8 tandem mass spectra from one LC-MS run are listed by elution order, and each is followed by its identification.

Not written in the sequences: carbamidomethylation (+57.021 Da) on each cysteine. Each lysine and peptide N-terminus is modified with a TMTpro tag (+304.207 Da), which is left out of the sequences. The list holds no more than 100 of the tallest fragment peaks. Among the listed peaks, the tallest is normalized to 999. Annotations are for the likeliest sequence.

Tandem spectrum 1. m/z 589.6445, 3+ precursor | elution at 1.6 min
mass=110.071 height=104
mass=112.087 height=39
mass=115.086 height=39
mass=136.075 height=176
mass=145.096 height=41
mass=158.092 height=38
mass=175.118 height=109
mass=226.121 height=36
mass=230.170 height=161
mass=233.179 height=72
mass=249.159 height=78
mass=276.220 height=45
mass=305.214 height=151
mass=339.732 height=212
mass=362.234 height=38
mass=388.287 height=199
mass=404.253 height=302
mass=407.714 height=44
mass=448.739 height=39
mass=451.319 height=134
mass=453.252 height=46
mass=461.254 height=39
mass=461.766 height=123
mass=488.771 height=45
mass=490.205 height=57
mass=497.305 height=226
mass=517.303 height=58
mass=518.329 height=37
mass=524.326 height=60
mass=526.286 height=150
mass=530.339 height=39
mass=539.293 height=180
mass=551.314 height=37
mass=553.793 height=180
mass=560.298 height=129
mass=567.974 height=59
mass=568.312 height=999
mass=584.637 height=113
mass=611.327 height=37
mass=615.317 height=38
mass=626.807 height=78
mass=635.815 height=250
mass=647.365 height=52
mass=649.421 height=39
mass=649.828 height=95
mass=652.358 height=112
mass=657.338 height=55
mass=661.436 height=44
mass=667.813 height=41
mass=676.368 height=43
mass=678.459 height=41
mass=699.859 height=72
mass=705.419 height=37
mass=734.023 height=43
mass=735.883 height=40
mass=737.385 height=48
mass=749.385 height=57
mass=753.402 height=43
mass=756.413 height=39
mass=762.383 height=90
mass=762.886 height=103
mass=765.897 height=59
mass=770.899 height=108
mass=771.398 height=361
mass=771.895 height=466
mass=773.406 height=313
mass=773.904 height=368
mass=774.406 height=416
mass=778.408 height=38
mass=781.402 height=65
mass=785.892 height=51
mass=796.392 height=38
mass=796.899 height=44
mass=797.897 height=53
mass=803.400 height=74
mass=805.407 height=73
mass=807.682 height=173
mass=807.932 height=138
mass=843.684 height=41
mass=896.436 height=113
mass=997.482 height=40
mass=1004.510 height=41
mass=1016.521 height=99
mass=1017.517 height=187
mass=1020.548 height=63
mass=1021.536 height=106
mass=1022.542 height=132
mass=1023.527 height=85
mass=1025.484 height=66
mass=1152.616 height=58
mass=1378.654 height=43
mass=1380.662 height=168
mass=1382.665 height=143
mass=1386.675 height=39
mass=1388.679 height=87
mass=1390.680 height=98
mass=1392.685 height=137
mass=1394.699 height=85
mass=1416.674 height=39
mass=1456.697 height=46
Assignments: imm(R-NH3) = 112.087 | imm(Y) = 136.075 | cleaved tag = 305.214 | y3++ = 339.732 | y4++ = 404.253 | y1 = 451.319 | y5-NH3++ = 453.252 | y5++ = 461.766 | y6++ = 526.286 | b2-CH4SO = 551.314 | precursor-CH4SO+++ = 568.312 | b2 = 615.317 | y8-NH3++ = 649.828 | b3-CH4SO = 652.358 | y3-NH3 = 661.436 | y3 = 678.459 | b4-CH4SO = 781.402 | b5-CH4SO = 896.436 | y7 = 1152.616
Matches:
#1 M[Oxidation]YTEDEARK, probability 90%
Modifications: oxidation on M1
Intensity explained: 27%
Cleavages seen: 6 of 8
Source protein: Acylphosphatase-2 (ACYP2, P14621)
Position in protein: 25-33

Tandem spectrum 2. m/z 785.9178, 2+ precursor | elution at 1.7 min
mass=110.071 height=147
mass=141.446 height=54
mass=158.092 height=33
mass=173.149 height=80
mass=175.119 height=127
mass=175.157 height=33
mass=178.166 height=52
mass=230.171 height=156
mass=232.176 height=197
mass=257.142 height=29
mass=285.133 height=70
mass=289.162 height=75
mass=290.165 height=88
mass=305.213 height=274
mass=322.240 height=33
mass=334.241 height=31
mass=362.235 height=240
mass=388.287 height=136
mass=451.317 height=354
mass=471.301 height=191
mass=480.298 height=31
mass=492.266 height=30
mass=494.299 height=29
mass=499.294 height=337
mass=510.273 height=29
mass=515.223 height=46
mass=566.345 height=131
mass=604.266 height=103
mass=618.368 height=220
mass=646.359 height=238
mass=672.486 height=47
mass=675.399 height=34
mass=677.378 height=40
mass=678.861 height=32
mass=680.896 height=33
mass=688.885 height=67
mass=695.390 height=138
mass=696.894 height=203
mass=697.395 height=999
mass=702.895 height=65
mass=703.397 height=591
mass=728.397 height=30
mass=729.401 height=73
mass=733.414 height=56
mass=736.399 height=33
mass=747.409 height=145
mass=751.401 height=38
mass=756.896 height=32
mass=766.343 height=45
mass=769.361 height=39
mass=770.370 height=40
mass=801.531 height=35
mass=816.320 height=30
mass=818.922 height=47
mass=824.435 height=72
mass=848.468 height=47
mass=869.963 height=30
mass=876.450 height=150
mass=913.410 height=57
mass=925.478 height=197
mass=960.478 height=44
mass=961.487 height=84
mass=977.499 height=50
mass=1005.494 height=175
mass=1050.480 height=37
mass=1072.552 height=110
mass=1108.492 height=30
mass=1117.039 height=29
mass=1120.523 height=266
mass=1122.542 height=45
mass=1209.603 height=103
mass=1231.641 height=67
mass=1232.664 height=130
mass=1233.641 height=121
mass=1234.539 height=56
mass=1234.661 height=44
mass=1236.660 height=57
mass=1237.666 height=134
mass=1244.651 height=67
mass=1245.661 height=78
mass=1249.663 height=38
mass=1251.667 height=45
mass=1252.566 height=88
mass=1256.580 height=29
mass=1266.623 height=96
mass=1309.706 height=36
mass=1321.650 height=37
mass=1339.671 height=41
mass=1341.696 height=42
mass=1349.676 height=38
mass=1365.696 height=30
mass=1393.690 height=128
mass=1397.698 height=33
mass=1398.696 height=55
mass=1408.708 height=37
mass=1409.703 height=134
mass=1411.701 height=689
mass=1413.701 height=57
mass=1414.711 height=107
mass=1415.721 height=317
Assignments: imm(H) = 110.071 | cleaved tag = 305.213 | a1 = 334.241 | b1 = 362.235 | y1 = 451.317 | a2 = 471.301 | b2 = 499.294 | internal HFTE = 515.223 | y2 = 566.345 | a3 = 618.368 | b3 = 646.359 | y3-H2O = 677.378 | y3 = 695.390 | b4-H2O = 729.401 | b4 = 747.409 | y4 = 824.435 | b5 = 876.450 | y5 = 925.478 | a6 = 977.499 | b6 = 1005.494 | y6 = 1072.552 | b7 = 1120.523 | y7 = 1209.603
Matches:
#1 GHFTEEDK, probability 99%
Modifications: only the fixed ones
Intensity explained: 34%
Cleavages seen: 7 of 7

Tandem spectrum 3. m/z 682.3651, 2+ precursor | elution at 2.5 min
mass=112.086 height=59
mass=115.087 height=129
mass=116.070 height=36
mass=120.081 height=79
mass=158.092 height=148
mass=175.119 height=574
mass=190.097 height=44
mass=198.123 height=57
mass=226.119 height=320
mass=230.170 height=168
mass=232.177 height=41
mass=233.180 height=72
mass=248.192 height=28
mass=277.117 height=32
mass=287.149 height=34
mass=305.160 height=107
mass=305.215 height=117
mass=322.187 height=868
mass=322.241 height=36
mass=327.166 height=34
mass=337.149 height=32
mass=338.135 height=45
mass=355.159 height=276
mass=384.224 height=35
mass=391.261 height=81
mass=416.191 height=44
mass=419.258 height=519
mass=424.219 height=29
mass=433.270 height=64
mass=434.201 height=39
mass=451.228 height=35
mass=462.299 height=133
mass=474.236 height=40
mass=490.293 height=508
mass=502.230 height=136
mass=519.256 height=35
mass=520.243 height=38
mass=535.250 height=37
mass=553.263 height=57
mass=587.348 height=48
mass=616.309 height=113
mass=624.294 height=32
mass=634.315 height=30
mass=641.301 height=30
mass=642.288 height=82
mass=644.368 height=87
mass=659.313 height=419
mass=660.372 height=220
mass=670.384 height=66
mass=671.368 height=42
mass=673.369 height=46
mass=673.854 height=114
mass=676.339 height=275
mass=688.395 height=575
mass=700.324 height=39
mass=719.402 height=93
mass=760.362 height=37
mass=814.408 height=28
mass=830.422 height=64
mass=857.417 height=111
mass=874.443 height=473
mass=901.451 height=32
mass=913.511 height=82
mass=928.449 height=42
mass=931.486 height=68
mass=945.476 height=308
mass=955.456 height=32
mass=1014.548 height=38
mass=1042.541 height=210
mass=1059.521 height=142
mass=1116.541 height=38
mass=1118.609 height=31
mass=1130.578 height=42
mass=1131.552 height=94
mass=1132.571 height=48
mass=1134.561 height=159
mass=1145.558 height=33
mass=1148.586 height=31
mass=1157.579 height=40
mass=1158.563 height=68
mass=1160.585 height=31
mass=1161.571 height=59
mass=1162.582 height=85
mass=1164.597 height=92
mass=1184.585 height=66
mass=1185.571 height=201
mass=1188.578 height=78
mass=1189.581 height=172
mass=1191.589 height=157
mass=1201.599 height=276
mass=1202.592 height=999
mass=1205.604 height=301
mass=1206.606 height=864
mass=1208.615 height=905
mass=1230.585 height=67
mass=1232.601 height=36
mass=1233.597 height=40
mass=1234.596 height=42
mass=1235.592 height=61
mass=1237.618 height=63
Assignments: imm(R-NH3) = 112.086 | imm(F) = 120.081 | y1-NH3 = 158.092 | y1 = 175.119 | internal PQ-CO = 198.123 | internal PQ = 226.119 | internal EF = 277.117 | y2-NH3 = 305.160 | cleaved tag = 305.215 | y2 = 322.187 | internal TPQ = 327.166 | internal PQE-H2O = 337.149 | internal PQE = 355.159 | a1 = 391.261 | b1 = 419.258 | internal PTPQ = 424.219 | y3-NH3 = 434.201 | y3 = 451.228 | a2 = 462.299 | b2 = 490.293 | internal PQEF = 502.230 | internal PTPQE = 553.263 | b3 = 587.348 | y5-NH3 = 659.313 | b4-H2O = 670.384 | b4-NH3 = 671.368 | precursor-H2O++ = 673.369 | precursor-NH3++ = 673.854 | y5 = 676.339 | b4 = 688.395 | internal PTPQEF = 700.324 | y6-NH3 = 760.362 | y7-NH3 = 857.417 | y7 = 874.443 | b6 = 913.511 | y8-NH3 = 928.449 | y8 = 945.476 | a7 = 1014.548 | b7 = 1042.541
Matches:
#1 NAPTPQEFR, probability 99%
Modifications: only the fixed ones
Intensity explained: 50%
Cleavages seen: 7 of 8
Source protein: Neural cell adhesion molecule 1 (NCAM1, P13591)
Position in protein: 122-130

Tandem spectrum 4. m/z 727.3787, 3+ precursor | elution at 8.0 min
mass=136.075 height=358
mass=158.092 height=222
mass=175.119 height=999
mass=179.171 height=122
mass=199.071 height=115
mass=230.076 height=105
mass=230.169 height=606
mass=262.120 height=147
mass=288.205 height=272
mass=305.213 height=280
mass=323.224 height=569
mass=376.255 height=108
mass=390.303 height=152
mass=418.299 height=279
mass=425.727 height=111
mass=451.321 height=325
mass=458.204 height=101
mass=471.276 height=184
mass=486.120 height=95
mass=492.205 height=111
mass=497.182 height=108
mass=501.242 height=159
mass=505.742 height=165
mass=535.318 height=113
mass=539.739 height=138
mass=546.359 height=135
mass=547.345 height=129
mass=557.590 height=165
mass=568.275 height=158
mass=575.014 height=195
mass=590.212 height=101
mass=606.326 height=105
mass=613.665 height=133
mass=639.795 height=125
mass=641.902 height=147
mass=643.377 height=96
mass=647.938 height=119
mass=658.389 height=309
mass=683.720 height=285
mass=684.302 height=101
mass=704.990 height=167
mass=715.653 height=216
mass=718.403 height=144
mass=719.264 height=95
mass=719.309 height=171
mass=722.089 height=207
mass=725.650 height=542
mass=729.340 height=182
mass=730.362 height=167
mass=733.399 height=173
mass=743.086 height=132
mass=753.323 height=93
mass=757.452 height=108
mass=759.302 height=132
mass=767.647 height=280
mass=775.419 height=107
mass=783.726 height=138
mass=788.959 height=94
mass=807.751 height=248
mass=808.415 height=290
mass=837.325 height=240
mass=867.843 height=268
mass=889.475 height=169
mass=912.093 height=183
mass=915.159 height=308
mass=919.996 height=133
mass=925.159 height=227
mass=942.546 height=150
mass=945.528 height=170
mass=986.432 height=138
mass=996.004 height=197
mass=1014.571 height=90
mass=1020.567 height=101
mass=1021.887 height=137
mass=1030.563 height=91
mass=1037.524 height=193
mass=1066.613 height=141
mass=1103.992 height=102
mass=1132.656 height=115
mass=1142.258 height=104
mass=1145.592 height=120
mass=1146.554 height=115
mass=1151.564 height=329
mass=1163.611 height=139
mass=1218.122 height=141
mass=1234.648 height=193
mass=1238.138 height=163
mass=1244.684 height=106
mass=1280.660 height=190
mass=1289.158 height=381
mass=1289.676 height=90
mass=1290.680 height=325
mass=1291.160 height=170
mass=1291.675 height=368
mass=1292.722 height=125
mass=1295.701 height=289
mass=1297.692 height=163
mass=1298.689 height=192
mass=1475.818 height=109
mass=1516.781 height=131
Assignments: imm(Y) = 136.075 | y1-NH3 = 158.092 | y1 = 175.119 | y2 = 288.205 | cleaved tag = 305.213 | a1 = 390.303 | b1 = 418.299 | b2 = 546.359 | b3-H2O = 643.377 | y6 = 658.389 | y7 = 757.452 | b4 = 775.419 | b5 = 889.475 | y9-H2O = 1030.563 | y10-NH3 = 1145.592 | y11 = 1291.675
Matches:
#1 IQDNNENYQVGLAELR, probability 99%
Modifications: only the fixed ones
Intensity explained: 21%
Cleavages seen: 8 of 15
Source protein: RB1-inducible coiled-coil protein 1 (RB1CC1, Q8TDY2)
Position in protein: 1111-1126

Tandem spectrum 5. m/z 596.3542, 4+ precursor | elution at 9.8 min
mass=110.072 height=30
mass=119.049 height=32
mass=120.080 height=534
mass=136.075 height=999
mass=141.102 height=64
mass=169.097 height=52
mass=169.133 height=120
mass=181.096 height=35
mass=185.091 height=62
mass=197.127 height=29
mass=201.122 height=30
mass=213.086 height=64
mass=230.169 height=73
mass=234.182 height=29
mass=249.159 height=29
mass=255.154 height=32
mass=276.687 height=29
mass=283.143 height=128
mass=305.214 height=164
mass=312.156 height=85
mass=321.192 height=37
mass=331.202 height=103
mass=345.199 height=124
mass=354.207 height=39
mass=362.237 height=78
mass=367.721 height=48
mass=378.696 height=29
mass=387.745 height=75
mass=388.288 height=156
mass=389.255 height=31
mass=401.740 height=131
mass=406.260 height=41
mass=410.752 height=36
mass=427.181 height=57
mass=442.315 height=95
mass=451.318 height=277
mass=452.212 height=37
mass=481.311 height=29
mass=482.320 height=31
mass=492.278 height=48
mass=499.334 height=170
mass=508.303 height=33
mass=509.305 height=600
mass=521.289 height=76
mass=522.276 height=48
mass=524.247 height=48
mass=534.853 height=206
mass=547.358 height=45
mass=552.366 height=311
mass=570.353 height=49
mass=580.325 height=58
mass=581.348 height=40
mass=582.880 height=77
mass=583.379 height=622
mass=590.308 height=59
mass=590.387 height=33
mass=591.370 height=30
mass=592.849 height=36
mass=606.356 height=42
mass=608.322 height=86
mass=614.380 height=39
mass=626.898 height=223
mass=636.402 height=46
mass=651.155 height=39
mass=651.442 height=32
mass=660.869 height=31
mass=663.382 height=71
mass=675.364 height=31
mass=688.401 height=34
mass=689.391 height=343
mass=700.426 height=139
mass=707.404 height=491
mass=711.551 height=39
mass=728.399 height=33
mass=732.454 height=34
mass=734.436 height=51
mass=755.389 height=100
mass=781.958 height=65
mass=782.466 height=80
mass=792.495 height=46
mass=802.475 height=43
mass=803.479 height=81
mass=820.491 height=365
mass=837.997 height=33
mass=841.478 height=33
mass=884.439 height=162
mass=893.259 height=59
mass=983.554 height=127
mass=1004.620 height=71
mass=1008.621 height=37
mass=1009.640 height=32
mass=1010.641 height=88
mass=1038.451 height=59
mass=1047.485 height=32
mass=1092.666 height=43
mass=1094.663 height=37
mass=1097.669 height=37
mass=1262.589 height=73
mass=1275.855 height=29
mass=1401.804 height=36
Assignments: imm(F) = 120.080 | imm(Y) = 136.075 | internal PA-CO = 141.102 | internal PA = 169.097 | internal SP = 185.091 | cleaved tag = 305.214 | b1 = 362.237 | y5+++ = 389.255 | y2++ = 442.315 | y1 = 451.318 | a2 = 481.311 | y3++ = 499.334 | b2 = 509.305 | y4++ = 534.853 | y5++ = 583.379 | b3 = 606.356 | y6++ = 626.898 | b4-H2O = 689.391 | y7++ = 700.426 | b4 = 707.404 | y8++ = 781.958 | y8++ M+1 = 782.466 | a5 = 792.495 | b5-H2O = 802.475 | b5 = 820.491 | b6 = 983.554
Matches:
#1 GFPTIYFSPANKK, probability 99%
Modifications: only the fixed ones
Intensity explained: 58%
Cleavages seen: 12 of 12
Source protein: Protein disulfide-isomerase A3 (PDIA3, P30101)
Position in protein: 449-461

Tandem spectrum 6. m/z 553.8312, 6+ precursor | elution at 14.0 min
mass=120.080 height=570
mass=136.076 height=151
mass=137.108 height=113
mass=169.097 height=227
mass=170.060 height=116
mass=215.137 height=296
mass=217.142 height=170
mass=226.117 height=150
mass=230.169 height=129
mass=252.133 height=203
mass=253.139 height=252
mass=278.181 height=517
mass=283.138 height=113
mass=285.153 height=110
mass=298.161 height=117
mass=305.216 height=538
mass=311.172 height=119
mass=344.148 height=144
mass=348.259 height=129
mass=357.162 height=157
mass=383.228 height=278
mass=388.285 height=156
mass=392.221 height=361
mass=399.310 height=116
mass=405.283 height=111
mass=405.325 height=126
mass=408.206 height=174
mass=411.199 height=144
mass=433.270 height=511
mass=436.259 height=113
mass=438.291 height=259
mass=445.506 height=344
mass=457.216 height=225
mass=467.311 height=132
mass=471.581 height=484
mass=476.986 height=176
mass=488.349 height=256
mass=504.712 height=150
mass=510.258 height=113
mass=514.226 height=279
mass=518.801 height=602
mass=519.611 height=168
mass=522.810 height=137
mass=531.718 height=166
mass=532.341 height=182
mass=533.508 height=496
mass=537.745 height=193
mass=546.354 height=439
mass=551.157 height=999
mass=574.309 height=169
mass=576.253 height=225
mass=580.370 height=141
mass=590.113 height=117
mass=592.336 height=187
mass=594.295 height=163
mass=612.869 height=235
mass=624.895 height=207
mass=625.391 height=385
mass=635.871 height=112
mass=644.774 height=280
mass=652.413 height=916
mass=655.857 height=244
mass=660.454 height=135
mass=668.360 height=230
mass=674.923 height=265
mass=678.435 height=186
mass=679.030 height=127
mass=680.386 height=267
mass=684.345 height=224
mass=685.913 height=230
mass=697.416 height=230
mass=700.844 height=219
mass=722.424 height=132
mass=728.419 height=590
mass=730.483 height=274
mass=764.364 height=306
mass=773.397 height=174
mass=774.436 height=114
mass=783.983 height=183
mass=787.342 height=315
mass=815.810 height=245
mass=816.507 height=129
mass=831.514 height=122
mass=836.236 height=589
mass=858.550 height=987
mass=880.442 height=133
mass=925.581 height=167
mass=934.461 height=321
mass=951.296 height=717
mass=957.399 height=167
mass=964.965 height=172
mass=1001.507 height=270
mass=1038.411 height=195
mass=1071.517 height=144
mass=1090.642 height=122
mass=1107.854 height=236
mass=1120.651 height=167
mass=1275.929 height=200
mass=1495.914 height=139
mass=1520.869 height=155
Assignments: imm(F) = 120.080 | imm(Y) = 136.076 | y5++ = 278.181 | cleaved tag = 305.216 | a1 = 405.283 | b1 = 433.270 | b2 = 546.354 | y6 = 652.413 | y9++ = 674.923 | b4 = 730.483 | y11++ = 783.983 | y12-H2O++ = 831.514 | b5 = 858.550 | y10 = 1495.914 | b13-NH3 = 1520.869
Matches:
#1 QLLAQQGGVAVPATLAFTYKPPGLLR, probability 90%
Modifications: only the fixed ones
Intensity explained: 23%
Cleavages seen: 9 of 25
Source protein: Carnosine synthase 1 (CARNS1, A5YM72)
Position in protein: 95-120

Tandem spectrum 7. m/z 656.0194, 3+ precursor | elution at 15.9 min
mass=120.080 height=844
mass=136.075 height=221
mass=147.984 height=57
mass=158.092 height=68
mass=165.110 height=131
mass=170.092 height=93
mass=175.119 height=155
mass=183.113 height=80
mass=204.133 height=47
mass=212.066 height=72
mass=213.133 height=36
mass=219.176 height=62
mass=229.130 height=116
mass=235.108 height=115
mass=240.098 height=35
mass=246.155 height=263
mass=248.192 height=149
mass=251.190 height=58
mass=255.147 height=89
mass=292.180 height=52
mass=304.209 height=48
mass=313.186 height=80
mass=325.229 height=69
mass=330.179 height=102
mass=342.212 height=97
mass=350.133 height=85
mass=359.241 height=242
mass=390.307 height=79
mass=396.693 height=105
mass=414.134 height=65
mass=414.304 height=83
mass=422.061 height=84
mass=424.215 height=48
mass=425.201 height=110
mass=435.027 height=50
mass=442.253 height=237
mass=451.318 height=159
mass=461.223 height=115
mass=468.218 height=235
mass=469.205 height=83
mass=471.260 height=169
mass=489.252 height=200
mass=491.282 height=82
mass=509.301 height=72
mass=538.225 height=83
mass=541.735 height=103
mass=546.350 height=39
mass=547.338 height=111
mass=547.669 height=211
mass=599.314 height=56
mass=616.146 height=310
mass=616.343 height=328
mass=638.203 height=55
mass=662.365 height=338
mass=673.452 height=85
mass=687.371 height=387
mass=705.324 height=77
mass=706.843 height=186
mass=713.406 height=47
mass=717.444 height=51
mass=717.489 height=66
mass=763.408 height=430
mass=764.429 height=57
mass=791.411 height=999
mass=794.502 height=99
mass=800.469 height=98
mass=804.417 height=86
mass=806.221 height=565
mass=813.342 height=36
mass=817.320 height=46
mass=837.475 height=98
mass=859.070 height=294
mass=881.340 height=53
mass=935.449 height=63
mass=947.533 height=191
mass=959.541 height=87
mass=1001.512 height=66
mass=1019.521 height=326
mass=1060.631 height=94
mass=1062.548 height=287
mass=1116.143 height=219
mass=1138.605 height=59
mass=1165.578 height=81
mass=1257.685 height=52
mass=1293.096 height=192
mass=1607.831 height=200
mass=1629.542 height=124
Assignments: imm(F) = 120.080 | y1-NH3 = 158.092 | y1 = 175.119 | y2-NH3 = 229.130 | y2 = 246.155 | internal LAQ = 313.186 | y3-NH3 = 342.212 | y3 = 359.241 | a1 = 390.307 | y4-NH3 = 471.260 | b2 = 547.338 | y5-NH3 = 599.314 | y5 = 616.343 | b3 = 662.365 | y6 = 687.371 | b4 = 791.411 | y7 = 800.469 | y8 = 947.533 | b6-H2O = 1001.512 | b6 = 1019.521 | y9 = 1062.548 | b11 = 1607.831
Matches:
#1 LEDEIDFLAQELAR, probability 99%
Modifications: only the fixed ones
Intensity explained: 43%
Cleavages seen: 11 of 13
Source protein: Neural proliferation differentiation and control protein 1 (NPDC1, Q9NQX5)
Position in protein: 95-108

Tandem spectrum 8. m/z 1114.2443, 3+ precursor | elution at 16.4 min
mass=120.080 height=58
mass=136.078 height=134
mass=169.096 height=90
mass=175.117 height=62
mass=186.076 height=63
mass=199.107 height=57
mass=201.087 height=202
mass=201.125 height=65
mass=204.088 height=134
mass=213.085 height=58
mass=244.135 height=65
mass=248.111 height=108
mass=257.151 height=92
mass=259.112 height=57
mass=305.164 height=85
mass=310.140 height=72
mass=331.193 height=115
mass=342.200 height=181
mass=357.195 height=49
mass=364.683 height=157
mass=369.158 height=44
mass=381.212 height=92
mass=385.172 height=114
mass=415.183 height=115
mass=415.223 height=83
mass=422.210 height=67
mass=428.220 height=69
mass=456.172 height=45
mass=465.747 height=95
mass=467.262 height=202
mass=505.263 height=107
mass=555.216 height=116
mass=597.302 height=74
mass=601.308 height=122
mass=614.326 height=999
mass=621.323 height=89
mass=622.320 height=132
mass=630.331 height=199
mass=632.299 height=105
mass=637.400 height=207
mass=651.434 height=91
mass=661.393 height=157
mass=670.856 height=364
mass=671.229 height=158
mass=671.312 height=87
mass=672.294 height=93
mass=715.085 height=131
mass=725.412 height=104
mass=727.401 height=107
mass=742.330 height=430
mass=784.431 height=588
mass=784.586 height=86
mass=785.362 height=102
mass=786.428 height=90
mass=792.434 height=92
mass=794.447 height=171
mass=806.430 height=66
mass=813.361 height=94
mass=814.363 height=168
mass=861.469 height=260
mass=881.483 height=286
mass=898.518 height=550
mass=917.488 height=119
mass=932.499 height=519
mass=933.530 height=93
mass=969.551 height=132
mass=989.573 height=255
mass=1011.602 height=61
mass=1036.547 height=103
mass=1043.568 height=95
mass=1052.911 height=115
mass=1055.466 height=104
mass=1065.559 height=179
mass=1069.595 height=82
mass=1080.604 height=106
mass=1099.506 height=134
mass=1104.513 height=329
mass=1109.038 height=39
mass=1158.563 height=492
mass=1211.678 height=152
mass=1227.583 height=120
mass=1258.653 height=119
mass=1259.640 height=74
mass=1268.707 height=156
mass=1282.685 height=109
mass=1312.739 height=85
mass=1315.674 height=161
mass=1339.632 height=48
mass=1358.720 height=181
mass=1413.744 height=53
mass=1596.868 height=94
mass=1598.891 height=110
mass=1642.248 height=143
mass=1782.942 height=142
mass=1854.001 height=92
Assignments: y1 = 175.117 | y3-H2O = 357.195 | internal VEAD = 415.183 | y4-H2O = 428.220 | y6-NH3 = 597.302 | y6 = 614.326 | b4 = 661.393 | y7 = 727.401 | y8 = 784.431 | b6 = 861.469 | b7 = 932.499 | b10 = 1259.640 | b11 = 1358.720 | y15 = 1596.868 | y17 = 1782.942 | y18 = 1854.001
Matches:
#1 EAGVEAAPETVEADAWVTEALLGLPAAAER, probability 90%
Modifications: only the fixed ones
Intensity explained: 25%
Cleavages seen: 12 of 29
Source protein: KN motif and ankyrin repeat domain-containing protein 3 (KANK3, Q6NY19)
Position in protein: 324-353

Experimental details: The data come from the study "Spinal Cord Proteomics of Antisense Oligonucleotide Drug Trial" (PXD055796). Source organism: Homo sapiens. Experimental condition: run type: fraction series; material: spinal cord tissue; extract: high-pH reversed-phase peptide fraction; fraction: 56. The proteins had been digested by trypsin. Spectra were recorded on Orbitrap Astral using HCD fragmentation.